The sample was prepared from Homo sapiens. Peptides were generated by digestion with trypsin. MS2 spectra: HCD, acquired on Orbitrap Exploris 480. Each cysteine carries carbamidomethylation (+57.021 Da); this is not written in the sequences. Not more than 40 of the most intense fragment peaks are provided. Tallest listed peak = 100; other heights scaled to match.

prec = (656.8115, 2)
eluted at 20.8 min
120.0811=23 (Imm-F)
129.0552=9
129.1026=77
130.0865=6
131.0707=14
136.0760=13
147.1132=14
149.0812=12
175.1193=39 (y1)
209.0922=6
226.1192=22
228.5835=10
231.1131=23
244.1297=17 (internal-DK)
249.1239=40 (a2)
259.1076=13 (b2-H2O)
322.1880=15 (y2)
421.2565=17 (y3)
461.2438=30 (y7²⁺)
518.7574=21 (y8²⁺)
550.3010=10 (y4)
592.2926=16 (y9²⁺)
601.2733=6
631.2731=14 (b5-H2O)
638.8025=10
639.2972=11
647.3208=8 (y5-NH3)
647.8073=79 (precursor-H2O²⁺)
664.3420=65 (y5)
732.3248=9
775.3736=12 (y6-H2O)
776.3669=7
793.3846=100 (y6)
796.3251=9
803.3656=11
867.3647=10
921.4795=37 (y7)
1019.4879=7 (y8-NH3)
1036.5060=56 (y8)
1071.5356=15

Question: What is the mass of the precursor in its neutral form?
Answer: The m/z less the proton mass (1.00728), all multiplied by 2, is 1311.608 Da.

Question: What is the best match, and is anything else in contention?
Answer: EFDKENEVFR (confidence 0.99)